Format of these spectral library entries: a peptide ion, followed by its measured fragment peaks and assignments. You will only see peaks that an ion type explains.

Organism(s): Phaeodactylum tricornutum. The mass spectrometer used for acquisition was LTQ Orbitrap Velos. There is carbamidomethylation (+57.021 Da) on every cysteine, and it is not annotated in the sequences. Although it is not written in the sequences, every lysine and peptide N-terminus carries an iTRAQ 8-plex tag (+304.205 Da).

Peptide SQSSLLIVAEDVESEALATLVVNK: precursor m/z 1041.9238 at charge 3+
```text
288.117|7 (int. SEA)
316.113|10 (int. AED)
415.181|28 (int. VAED)
451.314|15 (y1)
565.357|38 (y2)
664.426|47 (y3)
694.362|9 (b4)
763.493|53 (y4)
807.448|27 (b5)
876.579|24 (y5)
920.531|79 (b6)
977.624|44 (y6)
1030.654|6 (y7-H2O)
1033.616|100 (b7)
1048.662|36 (y7)
1132.682|74 (b8)
1161.748|16 (y8)
1203.723|20 (b9)
1232.786|10 (y9)
1332.764|16 (b10)
1447.789|27 (b11)
1546.854|17 (b12)
1675.896|8 (b13)
```
Reliability: 99%

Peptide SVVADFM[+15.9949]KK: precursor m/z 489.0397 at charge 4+
```text
392.240|39 (b1)
442.310|34 (y2 2+)
451.315|98 (y1)
463.314|13 (a2)
473.297|25 (b2-H2O)
483.829|16 (y3-CH4SO 2+)
491.310|100 (b2)
515.828|15 (y3 2+)
557.363|15 (y4-CH4SO 2+)
589.359|12 (y4 2+)
590.378|40 (b3)
614.875|17 (y5-CH4SO 2+)
646.874|22 (y5 2+)
650.395|27 (y6-CH4SO 2+)
682.392|30 (y6 2+)
776.443|39 (b5)
```
Reliability: 99%

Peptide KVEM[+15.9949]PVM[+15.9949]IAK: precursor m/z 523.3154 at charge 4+
```text
277.085|9 (int. EM[+15.9949])
305.215|4 (tag ion)
344.164|4 (int. M[+15.9949]PV)
369.259|18 (b1 2+)
376.154|5 (int. VEM[+15.9949])
418.792|19 (b2 2+)
451.315|27 (y1)
483.313|39 (b3 2+)
507.316|5 (prec-CH4SO 4+)
507.567|3 (prec-CH4SO 4+ M+1)
556.830|100 (b4 2+)
635.437|13 (y3)
654.892|17 (b6 2+)
718.474|15 (y4-CH4SO)
728.410|13 (b7 2+)
782.474|18 (y4)
```
Reliability: 98%